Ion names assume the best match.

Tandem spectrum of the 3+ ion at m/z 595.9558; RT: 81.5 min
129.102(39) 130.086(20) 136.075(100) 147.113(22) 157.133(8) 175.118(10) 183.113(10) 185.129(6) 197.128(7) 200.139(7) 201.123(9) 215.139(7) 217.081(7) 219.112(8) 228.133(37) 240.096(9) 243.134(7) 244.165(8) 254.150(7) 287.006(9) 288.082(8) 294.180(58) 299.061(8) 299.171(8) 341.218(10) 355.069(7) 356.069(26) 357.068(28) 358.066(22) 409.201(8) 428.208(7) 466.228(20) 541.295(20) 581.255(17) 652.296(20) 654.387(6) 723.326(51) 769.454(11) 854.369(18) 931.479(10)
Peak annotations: 129.102 y1-H2O; 130.086 y1-NH3; 136.075 imm. Y; 147.113 y1; 157.133 internal AI-CO; 185.129 internal AI; 200.139 a2; 215.139 internal LE-CO; 228.133 b2; 243.134 internal LE; 288.082 internal DGD; 294.180 y2; 299.171 internal AIN; 341.218 b3; 409.201 y3; 466.228 y4; 541.295 b5; 581.255 y5; 652.296 y6; 654.387 b6; 723.326 y7; 854.369 y8; 931.479 b8
Proposed peptides:
1. LNLEAINYMAADGDFK at M+1 (90%)
Chemical formula: C79H121N19O26S | Calculated mass: 1783.8451 Da | Cleavages seen: 12 of 15 | Protein: Galectin-1 (LGALS1, P09382) | Neutral mass: 1784.846 Da (M+1 peak)

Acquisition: Organism of origin: Homo sapiens. Conditions of this sample: clinical group: rheumatoid arthritis; material: CD4+ T cells; treatment: tocilizumab; time: 4 months; method: LC-MS/MS Q Exactive. Proteolysis was carried out with trypsin. Spectra were acquired by HCD fragmentation.